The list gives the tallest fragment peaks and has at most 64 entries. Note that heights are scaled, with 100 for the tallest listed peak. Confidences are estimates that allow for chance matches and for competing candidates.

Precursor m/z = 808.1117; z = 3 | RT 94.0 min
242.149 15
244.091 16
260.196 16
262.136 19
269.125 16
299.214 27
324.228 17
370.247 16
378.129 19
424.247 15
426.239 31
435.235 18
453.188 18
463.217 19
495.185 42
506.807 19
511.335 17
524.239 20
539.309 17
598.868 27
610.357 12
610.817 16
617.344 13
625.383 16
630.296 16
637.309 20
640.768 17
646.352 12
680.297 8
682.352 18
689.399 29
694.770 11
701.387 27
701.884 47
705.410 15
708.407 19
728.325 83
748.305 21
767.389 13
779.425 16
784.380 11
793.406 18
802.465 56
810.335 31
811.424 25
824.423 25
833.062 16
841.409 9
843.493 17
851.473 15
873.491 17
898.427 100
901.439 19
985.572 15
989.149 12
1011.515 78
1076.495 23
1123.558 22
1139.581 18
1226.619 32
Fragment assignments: 262.136 [y2], 524.239 [y4], 728.325 [y6], 841.409 [y7], 898.427 [y8], 1011.515 [y9], 1139.581 [y10], 1226.619 [y11], 802.465 [b7], 851.473 [y16-18^2], 324.228 [int(PLL)], 378.129 [int(FDD)], 610.357 [int(PLLASQ)]
Call: LAIIEYVPLLASQLGIGFFDDK (confidence 90%)
Mods: none | Molecular formula: C116H180N24O32 | Cleavages seen: 9 of 21 | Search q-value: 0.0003 | Organism: Arabidopsis thaliana | Observed mass: 2421.313 Da | Residues the ladder does not order: L1-V7, P8-A11, G17-F18, F19-D20, D21-K22

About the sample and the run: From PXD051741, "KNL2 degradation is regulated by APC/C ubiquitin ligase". Sample species: Arabidopsis thaliana. Sample conditions: extract: IgG bead affinity purification, in-gel tryptic digest. Cleavage enzyme: trypsin. The mass spectrometer was maXis.